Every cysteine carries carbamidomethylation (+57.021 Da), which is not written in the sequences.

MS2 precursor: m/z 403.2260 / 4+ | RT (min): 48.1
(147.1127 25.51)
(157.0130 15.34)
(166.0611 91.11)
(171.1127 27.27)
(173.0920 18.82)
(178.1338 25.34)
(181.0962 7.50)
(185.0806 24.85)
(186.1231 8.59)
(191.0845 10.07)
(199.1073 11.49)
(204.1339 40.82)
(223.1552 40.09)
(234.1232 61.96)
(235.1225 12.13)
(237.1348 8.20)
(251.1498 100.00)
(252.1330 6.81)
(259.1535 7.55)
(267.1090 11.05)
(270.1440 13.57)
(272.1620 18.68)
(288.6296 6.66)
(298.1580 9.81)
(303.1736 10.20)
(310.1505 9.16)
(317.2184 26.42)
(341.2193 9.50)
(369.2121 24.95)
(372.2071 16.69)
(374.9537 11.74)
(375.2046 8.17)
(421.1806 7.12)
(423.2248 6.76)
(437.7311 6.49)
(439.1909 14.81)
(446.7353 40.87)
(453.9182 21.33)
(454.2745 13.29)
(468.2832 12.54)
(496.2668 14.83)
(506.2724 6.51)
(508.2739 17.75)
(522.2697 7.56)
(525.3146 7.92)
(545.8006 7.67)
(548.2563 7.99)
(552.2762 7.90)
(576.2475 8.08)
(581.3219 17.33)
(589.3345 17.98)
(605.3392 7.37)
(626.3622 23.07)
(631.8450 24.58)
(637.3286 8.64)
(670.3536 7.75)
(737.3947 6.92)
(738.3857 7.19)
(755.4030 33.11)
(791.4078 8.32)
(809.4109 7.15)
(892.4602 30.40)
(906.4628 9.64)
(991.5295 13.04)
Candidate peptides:
- IHPTAVVHETAHLGK [99%]
Modifications: none
Monoisotopic mass: 1608.8736 Da
Mass error: +0.8 ppm
Cleavages seen: 14 of 14
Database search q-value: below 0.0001
Protein: UDP-3-O-acylglucosamine N-acyltransferase (lpxD, Q6MPA8)
Neutral mass: 1608.875 Da
Residues whose order the peaks leave open: none
Assignments: 147.1127 [y1], 171.1127 [internal AV], 173.0920 [internal TA], 181.0962 [internal PT-H2O], 186.1231 [y2-H2O], 199.1073 [internal PT], 204.1339 [y2], 223.1552 [a2], 237.1348 [internal VH], 251.1498 [b2], 252.1330 [internal PTA-H2O], 267.1090 [internal HE], 270.1440 [internal PTA], 272.1620 [internal TAV], 298.1580 [y8+++], 310.1505 [internal TAH], 317.2184 [y3], 369.2121 [internal PTAV], 374.9537 [y14++++], 375.2046 [y14++++ isotope], 437.7311 [y8-H2O++], 439.1909 [internal HETA], 446.7353 [y8++], 453.9182 [y13+++], 454.2745 [y4], 468.2832 [internal PTAVV], 496.2668 [y9++], 525.3146 [y5], 545.8006 [y10++], 581.3219 [y11++], 605.3392 [internal PTAVVH], 626.3622 [y6], 631.8450 [y12++], 737.3947 [y7-H2O], 738.3857 [y7-NH3], 755.4030 [y7], 892.4602 [y8], 991.5295 [y9]

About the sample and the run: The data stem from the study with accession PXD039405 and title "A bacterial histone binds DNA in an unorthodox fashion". Sample conditions: organism: Bdellovibrio bacteriovorus; material: cells; extract: whole cell extract; method: Q Exactive, HCD, 120 min gradient. The protein sample was treated with trypsin for digestion. Ions fragmented via HCD.